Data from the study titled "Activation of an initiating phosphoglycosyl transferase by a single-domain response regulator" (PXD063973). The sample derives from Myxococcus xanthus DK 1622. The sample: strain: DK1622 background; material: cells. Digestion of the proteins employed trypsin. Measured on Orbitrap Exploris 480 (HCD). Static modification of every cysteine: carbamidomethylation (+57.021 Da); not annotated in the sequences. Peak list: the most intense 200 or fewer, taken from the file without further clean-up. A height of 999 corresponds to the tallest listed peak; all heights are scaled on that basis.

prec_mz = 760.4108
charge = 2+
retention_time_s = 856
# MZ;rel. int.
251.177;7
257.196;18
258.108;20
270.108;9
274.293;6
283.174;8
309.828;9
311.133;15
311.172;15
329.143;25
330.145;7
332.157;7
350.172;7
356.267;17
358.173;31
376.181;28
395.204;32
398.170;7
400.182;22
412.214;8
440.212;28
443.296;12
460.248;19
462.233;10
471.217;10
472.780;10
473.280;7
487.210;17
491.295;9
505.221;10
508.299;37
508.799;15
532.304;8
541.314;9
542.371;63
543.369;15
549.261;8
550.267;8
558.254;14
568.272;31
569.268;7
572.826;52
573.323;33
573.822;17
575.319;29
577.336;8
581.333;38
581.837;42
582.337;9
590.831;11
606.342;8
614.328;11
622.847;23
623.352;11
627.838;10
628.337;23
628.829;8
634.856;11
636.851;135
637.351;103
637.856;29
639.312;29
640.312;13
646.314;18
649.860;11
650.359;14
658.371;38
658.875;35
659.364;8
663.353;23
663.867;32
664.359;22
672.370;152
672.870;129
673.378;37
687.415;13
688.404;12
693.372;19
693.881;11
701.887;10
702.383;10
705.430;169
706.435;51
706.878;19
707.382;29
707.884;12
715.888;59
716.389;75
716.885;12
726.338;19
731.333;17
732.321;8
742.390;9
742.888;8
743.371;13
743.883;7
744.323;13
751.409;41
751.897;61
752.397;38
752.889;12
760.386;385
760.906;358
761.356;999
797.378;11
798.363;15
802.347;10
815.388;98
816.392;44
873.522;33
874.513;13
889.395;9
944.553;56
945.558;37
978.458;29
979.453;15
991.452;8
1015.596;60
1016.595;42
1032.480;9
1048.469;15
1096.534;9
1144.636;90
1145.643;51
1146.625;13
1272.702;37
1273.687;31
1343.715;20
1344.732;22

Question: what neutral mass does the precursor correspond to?
1518.807 Da, the result of (m/z minus 1.00728) times 2.

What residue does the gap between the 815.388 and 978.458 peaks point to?
A residue mass of 163.063, that of tyrosine (Y), matches the observed gap of 163.070.

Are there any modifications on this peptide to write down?
No modification to report.

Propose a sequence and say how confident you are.
KKVSVYPAAAEQASA
Match probability: 0.99

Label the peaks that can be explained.
257.20 (b2) | 258.11 (EQ internal) | 311.13 (AEQ-H2O internal) | 311.17 (PAAA internal) | 329.14 (AEQ internal) | 330.15 (AEQ internal 13C) | 350.17 (SVY internal) | 356.27 (b3) | 358.17 (y4-H2O) | 376.18 (y4) | 400.18 (AAEQ internal) | 440.21 (PAAAE internal) | 443.30 (b4) | 472.78 (b9^2) | 473.28 (b9^2 13C) | 487.21 (y5-H2O) | 505.22 (y5) | 508.30 (b10^2) | 508.80 (b10^2 13C) | 542.37 (b5) | 558.25 (y6-H2O) | 568.27 (PAAAEQ internal) | 572.83 (b11^2) | 573.32 (b11^2 13C) | 573.82 (b11^2 13C2) | 627.84 (b12-H2O^2) | 628.34 (b12-NH3^2) | 636.85 (b12^2) | 637.35 (b12^2 13C) | 637.86 (b12^2 13C2) | 663.35 (b13-H2O^2) | 663.87 (b13-NH3^2) | 672.37 (b13^2) | 672.87 (b13^2 13C) | 673.38 (b13^2 13C2) | 687.42 (b6-H2O) | 688.40 (b6-NH3) | 705.43 (b6) | 706.44 (b6 13C) | 706.88 (b14-H2O^2) | 707.38 (b14-NH3^2) | 707.88 (b14-NH3^2 13C) | 715.89 (b14^2) | 716.39 (b14^2 13C) | 716.89 (b14^2 13C2) | 751.41 (precursor-H2O^2) | 751.90 (precursor-NH3^2) | 752.40 (precursor-NH3^2 13C) | 797.38 (y9-H2O) | 798.36 (y9-NH3) | 815.39 (y9) | 816.39 (y9 13C) | 873.52 (b8) | 944.55 (b9) | 945.56 (b9 13C) | 978.46 (y10) | 979.45 (y10 13C) | 1015.60 (b10) | 1016.60 (b10 13C) | 1144.64 (b11) | 1145.64 (b11 13C) | 1272.70 (b12) | 1343.72 (b13)

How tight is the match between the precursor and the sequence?
Calculated m/z 760.4094 implies an error of +1.9 ppm.

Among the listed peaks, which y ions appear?
y4, y5, y9 and y10.